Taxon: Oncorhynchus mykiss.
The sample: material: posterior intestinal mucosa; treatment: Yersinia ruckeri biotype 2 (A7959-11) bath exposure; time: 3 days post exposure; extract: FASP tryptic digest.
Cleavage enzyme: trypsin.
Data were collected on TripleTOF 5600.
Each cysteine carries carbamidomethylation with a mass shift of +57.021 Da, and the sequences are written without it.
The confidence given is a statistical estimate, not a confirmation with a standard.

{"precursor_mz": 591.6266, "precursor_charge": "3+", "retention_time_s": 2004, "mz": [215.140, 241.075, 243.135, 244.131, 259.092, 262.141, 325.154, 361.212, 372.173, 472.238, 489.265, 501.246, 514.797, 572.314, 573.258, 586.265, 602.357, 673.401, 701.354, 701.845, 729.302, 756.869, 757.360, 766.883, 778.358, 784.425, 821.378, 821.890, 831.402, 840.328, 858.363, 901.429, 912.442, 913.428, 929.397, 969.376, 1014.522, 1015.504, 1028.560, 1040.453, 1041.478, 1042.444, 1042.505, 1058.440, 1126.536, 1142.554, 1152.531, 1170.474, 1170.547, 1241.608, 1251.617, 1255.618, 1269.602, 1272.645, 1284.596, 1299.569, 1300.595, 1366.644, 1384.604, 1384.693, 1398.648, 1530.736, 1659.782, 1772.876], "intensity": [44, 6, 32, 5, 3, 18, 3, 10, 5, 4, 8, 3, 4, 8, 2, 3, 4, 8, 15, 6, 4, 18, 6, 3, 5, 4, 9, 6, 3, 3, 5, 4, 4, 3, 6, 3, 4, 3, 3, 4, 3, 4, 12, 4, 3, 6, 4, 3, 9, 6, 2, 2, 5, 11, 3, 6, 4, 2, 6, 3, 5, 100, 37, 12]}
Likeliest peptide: LEEEEDRAQALQVDK
ID confidence: secure
Mods: none
Cleavages seen: 11 of 14
Order not shown by the fragments: R7-Q9, D14-K15
Fragment ions: 215.140 (a2); 243.135 (b2); 244.131 (y2-H2O); 259.092 (int. EE); 262.141 (y2); 361.212 (y3); 372.173 (b3); 472.238 (y4-NH3); 489.265 (y4); 514.797 (y9^2); 572.314 (y10^2); 586.265 (b10^2); 602.357 (y5); 673.401 (y6); 701.354 (y12^2); 756.869 (y13-H2O^2); 757.360 (y13-NH3^2); 784.425 (y7-NH3); 821.378 (y14-H2O^2); 821.890 (y14-NH3^2); 1255.618 (y11-NH3); 1272.645 (y11); 1284.596 (b11); 1384.693 (y12-NH3); 1530.736 (y13); 1659.782 (y14); 1772.876 (p)